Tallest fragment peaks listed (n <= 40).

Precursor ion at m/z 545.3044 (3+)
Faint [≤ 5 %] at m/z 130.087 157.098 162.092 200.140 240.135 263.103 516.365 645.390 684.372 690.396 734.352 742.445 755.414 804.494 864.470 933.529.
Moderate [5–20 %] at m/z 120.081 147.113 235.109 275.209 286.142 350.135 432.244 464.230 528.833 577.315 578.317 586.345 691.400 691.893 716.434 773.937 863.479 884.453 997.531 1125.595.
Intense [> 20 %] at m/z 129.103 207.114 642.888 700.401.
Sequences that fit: {"SFDLDK(fo)LAAELQKK": "85%"}
Formula: C73H120N18O24 | Calculated monoisotopic mass: 1632.8723 Da | Cleavages seen: 10 of 13 | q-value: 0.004 | From protein: Nitrogen fixation protein NifU (SAMN02745219_02249, A0A1M6I8N6) | Position in protein: 2-15 | Observed mass: 1632.891 Da | Residues the ladder does not order: L7-A8, E10-Q12
Interpreted peaks: y_1 (147.113) | y_2 (275.209) | y_5 (645.390) | y_6 (716.434) | y_9²⁺ (528.833) | y_10²⁺ (586.345) | y_11²⁺ (642.888) | y_12²⁺ (700.401) | y_13²⁺ (773.937) | b_2 (235.109) | b_3 (350.135) | b_6 (734.352) | y_1-H2O (129.103) | y_1-NH3 (130.087) | y_12-H2O²⁺ (691.400) | y_12-NH3²⁺ (691.893) | a_2 (207.114) | internal-FD (263.103) | Imm-F (120.081)

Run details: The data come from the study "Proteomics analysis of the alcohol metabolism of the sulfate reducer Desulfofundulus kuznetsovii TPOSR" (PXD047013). Source organism: Desulfofundulus sp. TPOSR. Recorded for this sample: strain: TPOSR (DSM 110707); genome: GCF_011393055.1; material: cells; treatment: lactate (20 mM) as electron donor; time: mid-exponential phase. Digested with trypsin. Fragmentation: HCD; instrument: Orbitrap Exploris 480.